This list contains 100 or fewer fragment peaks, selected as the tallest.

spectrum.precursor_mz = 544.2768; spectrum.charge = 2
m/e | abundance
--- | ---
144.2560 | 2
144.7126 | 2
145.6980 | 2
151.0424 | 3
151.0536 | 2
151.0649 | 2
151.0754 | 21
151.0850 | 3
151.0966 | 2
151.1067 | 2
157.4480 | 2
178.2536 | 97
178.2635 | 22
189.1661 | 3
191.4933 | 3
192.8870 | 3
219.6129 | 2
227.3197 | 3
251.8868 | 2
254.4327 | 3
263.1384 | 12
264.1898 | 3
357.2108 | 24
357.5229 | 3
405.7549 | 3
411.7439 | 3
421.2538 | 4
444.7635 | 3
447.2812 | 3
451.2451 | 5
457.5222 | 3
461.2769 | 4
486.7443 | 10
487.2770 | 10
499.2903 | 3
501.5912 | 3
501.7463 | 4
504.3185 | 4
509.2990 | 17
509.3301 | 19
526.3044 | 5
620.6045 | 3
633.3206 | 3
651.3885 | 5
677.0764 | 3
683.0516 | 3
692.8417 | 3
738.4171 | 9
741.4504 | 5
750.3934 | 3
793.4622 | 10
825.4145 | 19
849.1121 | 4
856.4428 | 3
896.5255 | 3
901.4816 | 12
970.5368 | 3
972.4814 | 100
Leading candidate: GEYSFKIFP
How sure: very high, 99%
PTMs: none
Molecular formula: C54H74N10O14
Calculated monoisotopic mass: 1086.5386 Da
Error: +0.4 ppm
Bond coverage: 6 of 8
From protein: Endoglin (ENG, P17813)
Organism: Homo sapiens
Measured neutral mass: 1086.539 Da
Stretches of unproven order: G1-E2, K6-I7
What each peak is: 972.4814 (b8) | 825.4145 (b7) | 901.4816 (y7) | 263.1384 (y2) | 486.7443 (b8 2+) | 738.4171 (y6) | 651.3885 (y5) | 451.2451 (y7 2+) | 504.3185 (y4)

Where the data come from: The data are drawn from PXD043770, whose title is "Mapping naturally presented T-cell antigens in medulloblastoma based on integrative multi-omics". The sample is from Homo sapiens. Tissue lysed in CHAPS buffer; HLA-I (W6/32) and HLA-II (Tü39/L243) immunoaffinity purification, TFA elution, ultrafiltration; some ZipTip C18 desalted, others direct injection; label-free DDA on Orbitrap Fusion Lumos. The samples were not digested with a protease. Instrument and fragmentation method: Orbitrap Fusion Lumos, CID.